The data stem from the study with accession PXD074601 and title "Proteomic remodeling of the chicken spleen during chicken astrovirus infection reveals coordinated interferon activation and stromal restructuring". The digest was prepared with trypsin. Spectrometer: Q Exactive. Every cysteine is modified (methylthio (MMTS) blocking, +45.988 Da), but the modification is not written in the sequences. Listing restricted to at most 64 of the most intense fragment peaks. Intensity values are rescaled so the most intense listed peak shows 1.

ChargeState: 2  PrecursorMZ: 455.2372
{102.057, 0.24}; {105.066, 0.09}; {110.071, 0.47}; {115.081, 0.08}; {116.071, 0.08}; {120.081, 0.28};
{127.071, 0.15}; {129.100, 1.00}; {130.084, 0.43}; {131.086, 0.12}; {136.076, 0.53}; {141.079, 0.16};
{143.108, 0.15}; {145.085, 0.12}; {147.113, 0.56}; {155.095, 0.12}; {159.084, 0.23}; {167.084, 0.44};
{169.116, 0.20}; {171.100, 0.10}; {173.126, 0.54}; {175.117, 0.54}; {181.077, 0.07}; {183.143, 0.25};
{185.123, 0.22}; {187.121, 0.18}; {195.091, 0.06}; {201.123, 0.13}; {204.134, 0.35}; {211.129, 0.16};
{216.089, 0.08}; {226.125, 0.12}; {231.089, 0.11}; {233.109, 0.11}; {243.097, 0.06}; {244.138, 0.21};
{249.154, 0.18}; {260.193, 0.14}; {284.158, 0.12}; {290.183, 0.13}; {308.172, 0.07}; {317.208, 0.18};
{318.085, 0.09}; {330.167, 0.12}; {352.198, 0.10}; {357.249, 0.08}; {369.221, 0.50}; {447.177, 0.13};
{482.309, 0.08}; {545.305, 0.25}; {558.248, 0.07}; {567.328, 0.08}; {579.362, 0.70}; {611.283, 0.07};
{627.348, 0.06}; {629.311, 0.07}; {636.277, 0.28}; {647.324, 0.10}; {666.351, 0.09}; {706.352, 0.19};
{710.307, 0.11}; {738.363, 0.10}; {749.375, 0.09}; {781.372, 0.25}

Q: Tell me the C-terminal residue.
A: Lysine (K)

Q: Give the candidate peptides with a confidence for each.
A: KDDSFLGK, 0.99

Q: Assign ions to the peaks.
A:
y1 147.113
y1-NH3 130.084
y2 204.134
Imm-F 120.081
y7 781.372
y1-NH3 iso1 131.086
y6 666.351

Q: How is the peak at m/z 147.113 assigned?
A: The ion y1 accounts for m/z 147.113: the last residue (K), charge 1+.

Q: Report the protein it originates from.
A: Parvin alpha (PARVA, A0A8V0ZN45), residues 25 to 32.

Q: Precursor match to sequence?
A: Against the calculated m/z of 455.2374, the error is -0.5 ppm.

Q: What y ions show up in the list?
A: y1, y2, y6 and y7.